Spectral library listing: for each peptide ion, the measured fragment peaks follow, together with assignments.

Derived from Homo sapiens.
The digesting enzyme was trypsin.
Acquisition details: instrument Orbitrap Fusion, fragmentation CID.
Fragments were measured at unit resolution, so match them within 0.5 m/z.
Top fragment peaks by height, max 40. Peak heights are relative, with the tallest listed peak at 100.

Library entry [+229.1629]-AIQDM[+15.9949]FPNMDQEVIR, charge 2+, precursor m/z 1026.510
414.3	2	?
542.6	2	?
644.3	7	y5
657.3	10	b4
804.3	2	b5
887.2	3	?
947.2	2	?
948.1	2	?
951.1	5	?
957.2	2	?
958.3	2	?
959.4	1	?
960.5	1	?
972.8	11	?
984.1	2	?
985.0	3	?
985.8	7	?
990.5	3	?
992.9	2	?
993.7	3	?
994.4	100	?
996.4	3	?
999.3	2	?
1001.8	2	?
1004.6	4	y8
1005.7	2	y8 isotope
1006.6	2	?
1008.0	2	?
1008.7	4	?
1010.7	3	?
1017.1	2	?
1065.5	2	?
1101.2	7	?
1248.4	3	y10
1331.4	5	?
1332.5	2	?
1344.5	4	?
1395.5	5	y11
1408.6	6	b10
1446.6	2	?
Conf.: 0.99